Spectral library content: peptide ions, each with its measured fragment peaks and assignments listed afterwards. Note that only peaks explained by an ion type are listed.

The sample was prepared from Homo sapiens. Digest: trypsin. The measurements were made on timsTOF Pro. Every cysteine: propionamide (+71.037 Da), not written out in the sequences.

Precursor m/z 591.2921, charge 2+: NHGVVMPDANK
#1 '252.110','45' <b2>
#2 '261.157','8' <y2>
#3 '309.133','25' <b3>
#4 '332.194','12' <y3>
#5 '398.171','12' <PDAN internal>
#6 '408.200','24' <b4>
#7 '507.272','43' <b5>
#8 '509.230','11' <b10-H2O(2+)>
#9 '544.274','100' <y5>
#10 '610.317','8' <a6>
#11 '638.309','49' <b6>
#12 '657.300','13' <y6-H2O>
#13 '675.315','36' <y6>
#14 '757.354','10' <y7-NH3>
#15 '774.380','55' <y7>
#16 '850.390','23' <b8>
#17 '930.473','94' <y9>
#18 '1035.476','9' <b10>
#19 '1067.529','50' <y10>
#20 '1181.581','71' <precursor>
Match confidence: secure

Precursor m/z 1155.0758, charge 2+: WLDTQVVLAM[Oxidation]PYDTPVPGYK
#1 '415.203','12' <b3>
#2 '464.254','99' <y4>
#3 '644.304','26' <b5>
#4 '660.375','38' <y6>
#5 '726.350','10' <b6-NH3>
#6 '743.374','73' <b6>
#7 '761.416','22' <y7>
#8 '825.418','9' <b7-NH3>
#9 '842.442','51' <b7>
#10 '955.525','12' <b8>
#11 '996.500','13' <y18-H2O(2+)>
#12 '1026.561','47' <b9>
#13 '1136.561','100' <y10>
#14 '1173.585','21' <b10>
#15 '1283.587','10' <y11>
#16 '1354.632','49' <y12>
#17 '1467.716','22' <y13>
Match confidence: secure